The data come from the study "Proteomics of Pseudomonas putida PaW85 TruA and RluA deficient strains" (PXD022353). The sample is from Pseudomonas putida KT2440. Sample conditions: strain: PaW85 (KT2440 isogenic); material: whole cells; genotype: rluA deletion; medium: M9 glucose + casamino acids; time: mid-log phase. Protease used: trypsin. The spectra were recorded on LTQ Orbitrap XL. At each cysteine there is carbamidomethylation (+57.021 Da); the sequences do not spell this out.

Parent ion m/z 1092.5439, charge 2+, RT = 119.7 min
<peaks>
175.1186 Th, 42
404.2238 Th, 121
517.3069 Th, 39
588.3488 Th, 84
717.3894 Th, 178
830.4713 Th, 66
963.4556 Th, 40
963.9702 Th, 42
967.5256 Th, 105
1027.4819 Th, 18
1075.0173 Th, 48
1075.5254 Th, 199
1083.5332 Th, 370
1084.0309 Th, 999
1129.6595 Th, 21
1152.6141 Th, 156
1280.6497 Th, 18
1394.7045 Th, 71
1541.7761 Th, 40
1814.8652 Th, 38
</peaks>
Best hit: QLQGSEFNQGQHIEALTQR
P(correct): 50%
Lower-ranked matches: QLQGSEFNQGQHLEALTQR, 50%
I/L variants: identical fragment masses.
Matched peaks under the best match:
175.12  y1
404.22  y3
517.31  y4
588.35  y5
717.39  y6
830.47  y7
967.53  y8
1152.61  y10
1280.65  y11
1394.70  y12
1541.78  y13
1814.87  y16
963.46  y17-NH3++
1083.53  precursor-H2O++
1084.03  precursor-NH3++